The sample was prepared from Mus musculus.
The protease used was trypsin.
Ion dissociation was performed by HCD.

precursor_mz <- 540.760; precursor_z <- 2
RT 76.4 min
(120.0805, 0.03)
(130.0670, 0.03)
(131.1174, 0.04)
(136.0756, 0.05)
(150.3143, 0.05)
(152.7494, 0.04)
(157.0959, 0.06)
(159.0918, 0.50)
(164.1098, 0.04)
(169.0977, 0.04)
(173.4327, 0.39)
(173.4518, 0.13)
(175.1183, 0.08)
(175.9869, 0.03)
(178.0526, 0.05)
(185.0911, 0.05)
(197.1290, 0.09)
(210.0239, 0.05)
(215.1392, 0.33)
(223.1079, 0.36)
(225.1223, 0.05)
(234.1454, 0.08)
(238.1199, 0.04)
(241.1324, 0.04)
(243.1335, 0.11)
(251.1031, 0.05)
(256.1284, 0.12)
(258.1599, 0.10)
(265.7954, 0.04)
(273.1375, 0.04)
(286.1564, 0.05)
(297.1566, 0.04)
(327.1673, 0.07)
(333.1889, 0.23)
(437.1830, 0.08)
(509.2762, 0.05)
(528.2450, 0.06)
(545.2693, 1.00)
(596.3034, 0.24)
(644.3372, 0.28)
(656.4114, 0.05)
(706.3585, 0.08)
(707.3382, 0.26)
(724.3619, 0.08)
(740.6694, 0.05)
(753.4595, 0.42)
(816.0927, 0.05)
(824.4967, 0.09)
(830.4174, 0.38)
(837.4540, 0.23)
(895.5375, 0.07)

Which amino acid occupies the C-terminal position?
Arginine [R].

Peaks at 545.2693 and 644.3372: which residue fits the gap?
It works out to 99.0679, which fits valine (V) (residue mass 99.0684).

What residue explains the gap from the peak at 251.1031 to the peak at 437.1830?
The spacing comes out at 186.0799. That corresponds to tryptophan (W), residue mass 186.0793.

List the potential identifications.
{"SYWVPDSAR": "99%"}

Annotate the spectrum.
175.1183 y(1)
333.1889 y(3)
545.2693 y(5)
273.1375 y(5)^2+
644.3372 y(6)
830.4174 y(7)
251.1031 b(2)
437.1830 b(3)
528.2450 y(5)-17
223.1079 a(2)
197.1290 internal VP
258.1599 internal WV-28
286.1564 internal WV
136.0756 immonium Y
159.0918 immonium W
Probable co-eluting peptide: ELLQSFQSK [z=2] - y(2) 234.1454, b(2) 243.1335, y(4) 509.2762, y(5) 596.3034, y(6) 724.3619, y(7) 837.4540